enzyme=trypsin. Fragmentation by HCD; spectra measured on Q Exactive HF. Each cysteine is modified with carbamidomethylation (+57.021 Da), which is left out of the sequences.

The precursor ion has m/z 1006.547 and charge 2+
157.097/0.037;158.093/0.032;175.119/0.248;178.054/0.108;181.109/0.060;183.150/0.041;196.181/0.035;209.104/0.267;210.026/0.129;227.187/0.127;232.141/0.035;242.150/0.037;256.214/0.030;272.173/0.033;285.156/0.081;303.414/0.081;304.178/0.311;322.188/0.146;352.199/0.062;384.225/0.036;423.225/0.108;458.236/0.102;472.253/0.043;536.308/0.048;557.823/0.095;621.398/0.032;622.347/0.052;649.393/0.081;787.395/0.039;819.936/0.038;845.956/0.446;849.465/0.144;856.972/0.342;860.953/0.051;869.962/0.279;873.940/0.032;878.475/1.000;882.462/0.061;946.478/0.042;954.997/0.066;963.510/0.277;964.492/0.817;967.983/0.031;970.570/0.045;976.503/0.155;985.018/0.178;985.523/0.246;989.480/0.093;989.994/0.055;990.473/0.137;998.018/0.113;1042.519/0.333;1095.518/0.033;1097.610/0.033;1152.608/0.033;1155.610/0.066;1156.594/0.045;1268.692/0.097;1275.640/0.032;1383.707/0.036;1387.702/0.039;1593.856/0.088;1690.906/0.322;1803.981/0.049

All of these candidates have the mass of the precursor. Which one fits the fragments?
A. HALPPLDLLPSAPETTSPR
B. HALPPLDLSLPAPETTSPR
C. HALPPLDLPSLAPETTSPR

(A)

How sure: very high, 99%
Labelled peaks:
y1-NH3 158.09
y1 175.12
a2 181.11
b2 209.10
y2 272.17
b3-H2O 304.18
b3 322.19
int PPLD 423.23
int PPLDL 536.31
int PPLDLL 649.39
y7 787.40
y16²⁺ 845.96
b9 970.57
y10 1042.52
y11 1155.61
y12 1268.69
y13 1383.71
y15 1593.86
y16 1690.91
y17 1803.98